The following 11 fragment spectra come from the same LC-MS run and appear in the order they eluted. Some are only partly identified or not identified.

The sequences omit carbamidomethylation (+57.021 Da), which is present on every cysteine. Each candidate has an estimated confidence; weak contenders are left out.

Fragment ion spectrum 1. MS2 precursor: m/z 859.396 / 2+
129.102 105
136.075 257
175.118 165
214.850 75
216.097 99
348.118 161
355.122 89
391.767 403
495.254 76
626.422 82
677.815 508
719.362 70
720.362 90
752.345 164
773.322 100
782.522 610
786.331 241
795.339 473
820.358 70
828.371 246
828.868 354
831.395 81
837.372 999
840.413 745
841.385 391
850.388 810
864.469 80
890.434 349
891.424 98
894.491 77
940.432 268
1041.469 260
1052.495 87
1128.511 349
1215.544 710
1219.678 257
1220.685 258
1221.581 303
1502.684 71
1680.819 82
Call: QSSSLSSTTSSSASASSR (90%)
Modifications: none
Intensity explained: 27%
Peak labels: 175.118 (y_1) | 752.345 (y_8) | 940.432 (y_10) | 1041.469 (y_11) | 1128.511 (y_12) | 1215.544 (y_13) | 1502.684 (y_16) | 216.097 (b_2) | 850.388 (parent-H2O++)

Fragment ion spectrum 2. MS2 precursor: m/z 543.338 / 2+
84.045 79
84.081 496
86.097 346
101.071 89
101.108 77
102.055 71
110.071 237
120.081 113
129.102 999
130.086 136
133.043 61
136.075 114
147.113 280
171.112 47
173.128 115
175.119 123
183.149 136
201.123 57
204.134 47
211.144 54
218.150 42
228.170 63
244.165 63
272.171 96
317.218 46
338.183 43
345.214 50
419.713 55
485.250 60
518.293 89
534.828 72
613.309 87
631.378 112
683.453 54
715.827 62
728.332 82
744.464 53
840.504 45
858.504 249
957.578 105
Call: KVNLLANSVK (99%)
Modifications: none
Intensity explained: 61%
Peak labels: 147.113 (y_1) | 518.293 (y_5) | 631.378 (y_6) | 744.464 (y_7) | 858.504 (y_8) | 957.578 (y_9) | 228.170 (b_2) | 840.504 (b_8) | 129.102 (y_1-H2O) | 130.086 (y_1-NH3) | 211.144 (b_2-NH3) | 101.108 (a_1) | 534.828 (parent-NH3++) | 84.081 (K-NH3 immonium) | 86.097 (L/I immonium)

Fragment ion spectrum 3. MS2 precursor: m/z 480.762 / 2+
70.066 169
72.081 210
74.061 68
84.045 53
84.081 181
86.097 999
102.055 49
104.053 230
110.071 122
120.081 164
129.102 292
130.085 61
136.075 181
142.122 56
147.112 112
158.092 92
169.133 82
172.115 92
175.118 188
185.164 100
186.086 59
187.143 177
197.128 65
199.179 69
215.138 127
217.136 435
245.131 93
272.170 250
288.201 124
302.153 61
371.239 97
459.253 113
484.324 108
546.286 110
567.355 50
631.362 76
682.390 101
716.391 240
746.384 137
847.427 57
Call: LTDM(+15.99)IVPR (99%)
Modifications: oxidation on M4
Intensity explained: 52%
Peak labels: 175.118 (y_1) | 272.170 (y_2) | 371.239 (y_3) | 484.324 (y_4) | 631.362 (y_5) | 746.384 (y_6) | 847.427 (y_7) | 215.138 (b_2) | 158.092 (y_1-NH3) | 682.390 (y_6-CH4SO) | 197.128 (b_2-H2O) | 187.143 (a_2) | 70.066 (P immonium) | 72.081 (V immonium) | 74.061 (T immonium) | 86.097 (L/I immonium) | 104.053 (M immonium)

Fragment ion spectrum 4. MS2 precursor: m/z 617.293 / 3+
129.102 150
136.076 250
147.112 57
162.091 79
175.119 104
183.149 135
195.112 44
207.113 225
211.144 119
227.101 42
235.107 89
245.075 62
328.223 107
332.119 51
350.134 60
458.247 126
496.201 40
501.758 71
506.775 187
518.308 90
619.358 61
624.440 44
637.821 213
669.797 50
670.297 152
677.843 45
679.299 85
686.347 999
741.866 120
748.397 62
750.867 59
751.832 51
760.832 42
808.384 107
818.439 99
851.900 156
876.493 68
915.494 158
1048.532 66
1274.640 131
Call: FSDEPPEGDKETPFVR (99%)
Modifications: none
Intensity explained: 58%
Peak labels: 175.119 (y_1) | 518.308 (y_4) | 619.358 (y_5) | 748.397 (y_6) | 876.493 (y_7) | 1048.532 (y_9) | 1274.640 (y_11) | 637.821 (y_11++) | 686.347 (y_12++) | 750.867 (y_13++) | 808.384 (y_14++) | 851.900 (y_15++) | 235.107 (b_2) | 350.134 (b_3) | 741.866 (y_13-H2O++) | 207.113 (a_2) | 195.112 (internal PP) | 227.101 (internal EP) | 245.075 (internal DE) | 496.201 (internal PPEGD)

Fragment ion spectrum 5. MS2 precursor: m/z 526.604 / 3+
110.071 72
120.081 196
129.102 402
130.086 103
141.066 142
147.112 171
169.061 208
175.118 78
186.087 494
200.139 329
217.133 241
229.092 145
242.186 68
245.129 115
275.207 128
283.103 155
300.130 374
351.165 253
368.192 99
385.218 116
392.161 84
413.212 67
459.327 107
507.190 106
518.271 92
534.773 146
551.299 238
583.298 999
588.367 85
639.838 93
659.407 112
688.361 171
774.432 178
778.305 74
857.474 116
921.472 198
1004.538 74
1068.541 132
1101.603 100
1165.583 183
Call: ANNIPFM(+15.99)DAEALKK (99%)
Modifications: oxidation on M7
Intensity explained: 81%
Peak labels: 147.112 (y_1) | 275.207 (y_2) | 459.327 (y_4) | 588.367 (y_5) | 659.407 (y_6) | 774.432 (y_7) | 921.472 (y_8) | 1068.541 (y_9) | 534.773 (y_9++) | 1165.583 (y_10) | 583.298 (y_10++) | 639.838 (y_11++) | 186.087 (b_2) | 300.130 (b_3) | 413.212 (b_4) | 129.102 (y_1-H2O) | 130.086 (y_1-NH3) | 857.474 (y_8-CH4SO) | 1004.538 (y_9-CH4SO) | 551.299 (y_10-CH4SO++) | 169.061 (b_2-NH3) | 283.103 (b_3-NH3) | 385.218 (a_4) | 217.133 (internal PF-CO) | 229.092 (internal NN) | 242.186 (internal LK) | 245.129 (internal PF) | 392.161 (internal PFM(+15.99)) | 507.190 (internal PFM(+15.99)D) | 120.081 (F immonium)

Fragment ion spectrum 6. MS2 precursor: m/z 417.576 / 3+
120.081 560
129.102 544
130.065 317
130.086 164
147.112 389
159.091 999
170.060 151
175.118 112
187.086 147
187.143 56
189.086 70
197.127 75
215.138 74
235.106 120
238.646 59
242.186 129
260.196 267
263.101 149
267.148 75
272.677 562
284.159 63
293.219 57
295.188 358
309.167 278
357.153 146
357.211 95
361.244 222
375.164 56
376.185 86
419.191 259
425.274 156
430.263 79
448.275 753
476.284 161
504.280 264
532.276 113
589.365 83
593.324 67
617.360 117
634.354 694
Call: LKDFIWSTLK (99%)
Modifications: none
Intensity explained: 73%
Peak labels: 147.112 (y_1) | 260.196 (y_2) | 361.244 (y_3) | 448.275 (y_4) | 634.354 (y_5) | 242.186 (b_2) | 357.211 (b_3) | 504.280 (b_4) | 617.360 (b_5) | 129.102 (y_1-H2O) | 130.086 (y_1-NH3) | 430.263 (y_4-H2O) | 309.167 (y_5-NH3++) | 476.284 (a_4) | 589.365 (a_5) | 187.143 (internal TL-CO) | 189.086 (internal ST) | 197.127 (internal TL-H2O) | 215.138 (internal TL) | 235.106 (internal DF-CO) | 263.101 (internal DF) | 357.153 (internal WST-H2O) | 375.164 (internal WST) | 376.185 (internal DFI) | 120.081 (F immonium) | 159.091 (W immonium)

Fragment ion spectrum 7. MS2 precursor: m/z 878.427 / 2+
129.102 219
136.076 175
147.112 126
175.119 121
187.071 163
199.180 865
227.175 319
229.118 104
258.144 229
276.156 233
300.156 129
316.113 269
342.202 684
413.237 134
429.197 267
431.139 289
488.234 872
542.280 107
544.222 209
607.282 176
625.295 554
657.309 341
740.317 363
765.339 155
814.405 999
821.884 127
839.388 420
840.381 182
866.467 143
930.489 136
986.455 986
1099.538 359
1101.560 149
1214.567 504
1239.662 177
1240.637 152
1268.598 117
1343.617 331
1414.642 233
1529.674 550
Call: LLDAEDIFVDHPDEK (99%)
Modifications: none
Intensity explained: 80%
Peak labels: 147.112 (y_1) | 276.156 (y_2) | 488.234 (y_4) | 625.295 (y_5) | 740.317 (y_6) | 839.388 (y_7) | 986.455 (y_8) | 1099.538 (y_9) | 1214.567 (y_10) | 1343.617 (y_11) | 1414.642 (y_12) | 1529.674 (y_13) | 765.339 (y_13++) | 821.884 (y_14++) | 227.175 (b_2) | 342.202 (b_3) | 413.237 (b_4) | 542.280 (b_5) | 657.309 (b_6) | 129.102 (y_1-H2O) | 258.144 (y_2-H2O) | 607.282 (y_5-H2O) | 199.180 (a_2) | 187.071 (internal DA) | 229.118 (internal LD) | 300.156 (internal LDA) | 316.113 (internal DAE) | 429.197 (internal LDAE) | 431.139 (internal DAED)

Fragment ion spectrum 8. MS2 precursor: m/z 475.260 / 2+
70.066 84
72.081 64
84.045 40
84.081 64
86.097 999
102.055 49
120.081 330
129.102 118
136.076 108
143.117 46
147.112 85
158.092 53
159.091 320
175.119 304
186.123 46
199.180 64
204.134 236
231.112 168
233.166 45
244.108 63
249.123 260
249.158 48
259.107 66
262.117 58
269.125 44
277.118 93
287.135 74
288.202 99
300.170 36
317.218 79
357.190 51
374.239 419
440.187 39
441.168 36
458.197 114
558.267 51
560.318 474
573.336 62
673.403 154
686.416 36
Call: EFIWGLGK (99%)
Modifications: none
Intensity explained: 72%
Peak labels: 147.112 (y_1) | 204.134 (y_2) | 317.218 (y_3) | 374.239 (y_4) | 560.318 (y_5) | 673.403 (y_6) | 277.118 (b_2) | 129.102 (y_1-H2O) | 186.123 (y_2-H2O) | 259.107 (b_2-H2O) | 558.267 (b_4-H2O) | 102.055 (a_1) | 249.123 (a_2) | 244.108 (internal WG) | 300.170 (internal IW) | 357.190 (internal IWG) | 84.045 (E-H2O immonium) | 84.081 (K-NH3 immonium) | 86.097 (L/I immonium) | 120.081 (F immonium) | 159.091 (W immonium)

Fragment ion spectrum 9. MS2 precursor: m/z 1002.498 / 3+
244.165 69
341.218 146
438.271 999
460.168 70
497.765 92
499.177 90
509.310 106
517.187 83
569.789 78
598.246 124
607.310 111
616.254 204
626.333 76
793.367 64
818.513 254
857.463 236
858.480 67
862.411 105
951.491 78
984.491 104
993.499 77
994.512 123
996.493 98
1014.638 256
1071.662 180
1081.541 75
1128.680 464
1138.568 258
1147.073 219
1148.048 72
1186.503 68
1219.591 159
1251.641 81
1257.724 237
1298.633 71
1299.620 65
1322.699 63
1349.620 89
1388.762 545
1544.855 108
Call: YTDEFNVREDLMGLAIGSHGANIQQAR (60%)
Peak labels: 857.463 (y_8) | 994.512 (y_9) | 497.765 (y_9++) | 1081.541 (y_10) | 1138.568 (y_11) | 569.789 (y_11++) | 1251.641 (y_12) | 626.333 (y_12++) | 1322.699 (y_13) | 996.493 (parent-H2O+++)
Another precursor seems to contribute: DGDATGVMEGGPVPVLAPPPK [z=2] - 244.165 (y_2) | 341.218 (y_3) | 438.271 (y_4) | 460.168 (b_5) | 509.310 (y_5) | 517.187 (b_6) | 616.254 (b_7) | 818.513 (y_8) | 1014.638 (y_10) | 1071.662 (y_11) | 1128.680 (y_12) | 1186.503 (b_13) | 1257.724 (y_13) | 1388.762 (y_14) | 1544.855 (y_16)

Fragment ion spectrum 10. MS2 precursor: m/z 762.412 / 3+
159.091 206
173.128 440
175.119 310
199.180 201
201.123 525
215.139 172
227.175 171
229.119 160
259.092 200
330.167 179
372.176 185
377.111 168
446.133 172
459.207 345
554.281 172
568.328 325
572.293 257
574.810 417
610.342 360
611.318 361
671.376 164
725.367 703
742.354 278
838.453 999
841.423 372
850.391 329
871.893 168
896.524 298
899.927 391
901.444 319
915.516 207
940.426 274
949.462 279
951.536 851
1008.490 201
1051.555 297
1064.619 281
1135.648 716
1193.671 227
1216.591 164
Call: DNM(+15.99)SIVLITFPAAPKPNIEAK (60%)
Peak labels: 671.376 (y_6) | 896.524 (y_8) | 1135.648 (y_11) | 568.328 (y_11++) | 377.111 (b_3) | 201.123 (y_2-NH3) | 330.167 (y_3-NH3) | 446.133 (b_4-H2O)

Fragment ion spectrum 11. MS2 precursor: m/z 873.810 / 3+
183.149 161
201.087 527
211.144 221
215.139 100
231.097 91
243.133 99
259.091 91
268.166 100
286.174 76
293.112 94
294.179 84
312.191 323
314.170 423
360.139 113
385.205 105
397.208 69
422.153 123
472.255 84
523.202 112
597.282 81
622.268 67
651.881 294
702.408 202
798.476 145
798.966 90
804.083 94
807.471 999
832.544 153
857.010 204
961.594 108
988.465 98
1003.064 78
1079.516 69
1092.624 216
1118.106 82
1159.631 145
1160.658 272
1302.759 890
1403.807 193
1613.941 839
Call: AELATEEYVPLTPIMEGFVILRK (99%)
Modifications: none
Intensity explained: 88%
Peak labels: 832.544 (y_7) | 1092.624 (y_9) | 1302.759 (y_11) | 651.881 (y_11++) | 1403.807 (y_12) | 702.408 (y_12++) | 1613.941 (y_14) | 807.471 (y_14++) | 857.010 (y_15++) | 1003.064 (y_17++) | 1118.106 (y_19++) | 201.087 (b_2) | 314.170 (b_3) | 385.205 (b_4) | 798.476 (y_14-H2O++) | 798.966 (y_14-NH3++) | 597.282 (b_6-H2O) | 988.465 (b_9-H2O) | 286.174 (a_3) | 183.149 (internal PL-CO) | 211.144 (internal PL) | 215.139 (internal LT) | 231.097 (internal TE) | 243.133 (internal EL) | 259.091 (internal EE) | 293.112 (internal EY) | 294.179 (internal PLT-H2O) | 312.191 (internal PLT) | 360.139 (internal TEE) | 422.153 (internal EEY) | 523.202 (internal TEEY)

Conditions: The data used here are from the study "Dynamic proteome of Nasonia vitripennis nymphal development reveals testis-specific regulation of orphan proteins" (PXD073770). Organism(s): Nasonia vitripennis. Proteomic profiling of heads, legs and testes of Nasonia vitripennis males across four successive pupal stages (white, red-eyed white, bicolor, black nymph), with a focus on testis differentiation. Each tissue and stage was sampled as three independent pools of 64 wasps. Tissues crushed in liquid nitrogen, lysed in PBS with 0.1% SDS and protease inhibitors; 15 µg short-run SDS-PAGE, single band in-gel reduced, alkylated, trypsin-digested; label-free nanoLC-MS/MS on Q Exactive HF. Proteolytic enzyme: trypsin. The mass spectrometer used for acquisition was Q Exactive HF.